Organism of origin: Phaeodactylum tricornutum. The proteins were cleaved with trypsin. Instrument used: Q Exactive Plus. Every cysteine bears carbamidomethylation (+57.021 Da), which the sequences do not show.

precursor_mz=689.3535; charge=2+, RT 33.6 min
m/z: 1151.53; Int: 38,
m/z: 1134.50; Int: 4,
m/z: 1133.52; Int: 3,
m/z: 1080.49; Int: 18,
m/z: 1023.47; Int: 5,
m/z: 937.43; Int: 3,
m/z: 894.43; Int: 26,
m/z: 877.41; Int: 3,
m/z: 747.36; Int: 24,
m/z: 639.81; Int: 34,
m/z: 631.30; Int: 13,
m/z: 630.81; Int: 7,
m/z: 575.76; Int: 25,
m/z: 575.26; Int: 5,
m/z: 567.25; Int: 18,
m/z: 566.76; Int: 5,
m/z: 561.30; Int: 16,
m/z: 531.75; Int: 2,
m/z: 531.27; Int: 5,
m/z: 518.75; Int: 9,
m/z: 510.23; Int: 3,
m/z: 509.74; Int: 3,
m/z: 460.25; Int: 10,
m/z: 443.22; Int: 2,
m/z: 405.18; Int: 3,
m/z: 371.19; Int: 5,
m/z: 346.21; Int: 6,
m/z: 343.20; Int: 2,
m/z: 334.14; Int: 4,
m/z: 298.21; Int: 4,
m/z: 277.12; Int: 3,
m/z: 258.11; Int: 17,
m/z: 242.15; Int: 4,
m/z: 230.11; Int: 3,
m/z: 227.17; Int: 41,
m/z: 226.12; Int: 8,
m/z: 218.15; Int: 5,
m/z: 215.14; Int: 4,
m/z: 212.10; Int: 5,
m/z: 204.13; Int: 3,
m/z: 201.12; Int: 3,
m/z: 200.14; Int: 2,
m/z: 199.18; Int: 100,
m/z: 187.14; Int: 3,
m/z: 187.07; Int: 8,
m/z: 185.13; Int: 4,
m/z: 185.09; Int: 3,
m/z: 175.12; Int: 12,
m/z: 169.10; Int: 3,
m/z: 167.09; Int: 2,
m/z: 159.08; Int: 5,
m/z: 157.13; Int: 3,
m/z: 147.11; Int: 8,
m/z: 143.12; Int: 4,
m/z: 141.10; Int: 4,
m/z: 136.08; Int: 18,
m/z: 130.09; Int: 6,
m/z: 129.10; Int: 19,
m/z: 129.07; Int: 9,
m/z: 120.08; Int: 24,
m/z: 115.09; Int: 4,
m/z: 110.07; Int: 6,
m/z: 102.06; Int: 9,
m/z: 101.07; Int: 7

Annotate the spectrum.
y1 +K (147.11); y2 +A (218.15); y4 +GA (346.21); y5 +N (460.25); y6 +T (561.30); y8 +GE (747.36); y9 +F (894.43); y10 +E (1023.47); y11 +G (1080.49); y12 +A (1151.53); b2 +LI (227.17); b3 +A (298.21); y1-H2O (129.10); y1-NH3 (130.09); y2-H2O (200.14); y2-NH3 (201.12); y5-NH3 (443.22); y9-NH3 (877.41); y12-H2O (1133.52); y12-NH3 (1134.50); a2 (199.18); AG-CO internal (101.07); AG internal (129.07); IA-CO internal (157.13); GE-CO internal (159.08); IA internal (185.13); GE internal (187.07); IAG internal (242.15); AGE internal (258.11); EF internal (277.12); GEF internal (334.14); IAGE internal (371.19); AGEF internal (405.18); E immonium (102.06); F immonium (120.08)

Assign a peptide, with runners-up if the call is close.
LIAGEFGETNGAAK, 99%